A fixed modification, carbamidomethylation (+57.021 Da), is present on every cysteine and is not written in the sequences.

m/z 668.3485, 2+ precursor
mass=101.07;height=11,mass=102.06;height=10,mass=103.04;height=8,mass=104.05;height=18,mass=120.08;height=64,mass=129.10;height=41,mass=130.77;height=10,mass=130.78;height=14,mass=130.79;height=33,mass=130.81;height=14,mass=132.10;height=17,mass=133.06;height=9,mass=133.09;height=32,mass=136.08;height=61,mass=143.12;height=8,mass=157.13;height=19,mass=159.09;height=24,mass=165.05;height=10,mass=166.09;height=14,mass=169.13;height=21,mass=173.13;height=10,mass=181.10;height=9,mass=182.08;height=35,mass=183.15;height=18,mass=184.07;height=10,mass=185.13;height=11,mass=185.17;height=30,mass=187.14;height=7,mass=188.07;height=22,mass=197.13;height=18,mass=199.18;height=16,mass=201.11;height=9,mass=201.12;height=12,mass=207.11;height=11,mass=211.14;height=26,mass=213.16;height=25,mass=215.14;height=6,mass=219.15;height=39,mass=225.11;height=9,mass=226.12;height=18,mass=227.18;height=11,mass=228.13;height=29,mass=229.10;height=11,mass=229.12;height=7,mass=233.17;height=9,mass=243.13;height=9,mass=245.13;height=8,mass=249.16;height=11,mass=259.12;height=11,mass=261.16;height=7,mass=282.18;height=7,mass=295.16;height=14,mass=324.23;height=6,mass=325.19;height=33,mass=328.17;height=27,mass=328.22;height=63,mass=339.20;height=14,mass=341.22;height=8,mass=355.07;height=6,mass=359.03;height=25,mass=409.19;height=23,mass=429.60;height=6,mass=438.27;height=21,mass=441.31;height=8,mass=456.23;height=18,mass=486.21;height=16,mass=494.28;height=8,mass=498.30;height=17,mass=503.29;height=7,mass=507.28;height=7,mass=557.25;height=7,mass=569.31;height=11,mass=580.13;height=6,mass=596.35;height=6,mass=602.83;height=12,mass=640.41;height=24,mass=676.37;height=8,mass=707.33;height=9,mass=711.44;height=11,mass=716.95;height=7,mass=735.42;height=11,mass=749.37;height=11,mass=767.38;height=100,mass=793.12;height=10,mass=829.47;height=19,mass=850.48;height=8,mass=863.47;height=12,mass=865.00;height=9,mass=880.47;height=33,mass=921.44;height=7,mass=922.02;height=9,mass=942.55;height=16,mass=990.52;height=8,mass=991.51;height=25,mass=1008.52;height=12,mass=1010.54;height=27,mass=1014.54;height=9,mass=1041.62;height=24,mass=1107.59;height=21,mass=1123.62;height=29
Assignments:
immonium Q 101.07
immonium M 104.05
immonium W 159.09
a2 201.11
b2 229.10
internal PLA 282.18
internal LPL 324.23
internal PVQ 325.19
b3 328.17
internal QLP 339.20
internal VQL 341.22
internal PVQL 438.27
b4 456.23
y4 486.21
b9^2 494.28
y5 557.25
b5 569.31
y11^2 602.83
y7-H2O 749.37
y7 767.38
b8 850.48
y8 880.47
y9-H2O 990.52
y9-NH3 991.51
y9 1008.52
y10 1107.59
Proposed peptide: MPVQLPLAHSGW (firm)
Calculated mass: 1334.6805 Da
Intensity explained: 28%
Bonds covered: 8 of 11
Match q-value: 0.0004
From protein: DNA-directed RNA polymerase III subunit RPC4 (POLR3D, P05423)
Location: 176-187
Protein's organism: Homo sapiens
Observed mass: 1334.682 Da
Order taken from the database: P6-L7, S10-W12

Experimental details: Taxonomy: Homo sapiens. The study profiles MHC class I-presented peptides of human induced pluripotent stem cells to find pluripotency-associated peptides that could serve as shared tumor-specific antigens. Three iPSC lines were analysed either untreated or after interferon gamma treatment to raise MHC-I levels, each in two technical injections. Sample conditions: strain: Fibro-iPSC; material: cells; treatment: interferon gamma; dose: 40 ng/mL; time: 72 hours; extract: MHC class I immunoprecipitation (W6/32). There was no protease digestion in this experiment. Acquisition was done on Q Exactive HF.